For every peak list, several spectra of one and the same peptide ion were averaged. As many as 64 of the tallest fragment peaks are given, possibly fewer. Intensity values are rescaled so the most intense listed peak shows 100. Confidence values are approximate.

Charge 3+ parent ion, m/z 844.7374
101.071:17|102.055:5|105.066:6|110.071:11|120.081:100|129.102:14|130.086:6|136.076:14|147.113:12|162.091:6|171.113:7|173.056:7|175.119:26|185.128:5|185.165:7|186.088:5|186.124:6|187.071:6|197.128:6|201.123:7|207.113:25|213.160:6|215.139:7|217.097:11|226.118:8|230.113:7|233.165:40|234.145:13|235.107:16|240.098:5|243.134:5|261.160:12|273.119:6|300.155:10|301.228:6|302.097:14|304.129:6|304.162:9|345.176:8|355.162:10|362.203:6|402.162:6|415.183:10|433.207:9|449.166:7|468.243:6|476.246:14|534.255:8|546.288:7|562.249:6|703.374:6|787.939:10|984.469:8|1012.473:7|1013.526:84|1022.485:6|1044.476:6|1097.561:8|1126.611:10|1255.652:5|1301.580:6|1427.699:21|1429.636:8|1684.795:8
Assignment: FSSQGEIVAALQEQGFDNINQSK + a sodium ion in place of a proton (+21.982 Da) (site open), 99%
Organism: Escherichia coli
Identified fragments: 101.07 = Imm-Q, 102.06 = Imm-E, 120.08 = Imm-F, 129.10 = y1-H2O, 130.09 = y1-NH3, 147.11 = y1, 171.11 = VA internal, 185.13 = AL internal, 185.17 = IV-CO internal, 186.09 = QG internal, 187.07 = GE internal, 207.11 = a2, 213.16 = IV internal, 215.14 = EI-CO internal, 217.10 = b2-H2O, 230.11 = y4-NH3++, 234.15 = y2, 235.11 = b2, 243.13 = EI internal, 273.12 = SQG internal, 300.16 = GEI internal, 304.13 = b3-H2O, 345.18 = y3-NH3, 362.20 = y3, 402.16 = SQGE internal, 476.25 = y4, 703.37 = y6, 1044.48 = y9, 1301.58 = y11, 1429.64 = y12, 1684.80 = y15

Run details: The sample material stems from Escherichia coli. Precursors were fragmented using HCD.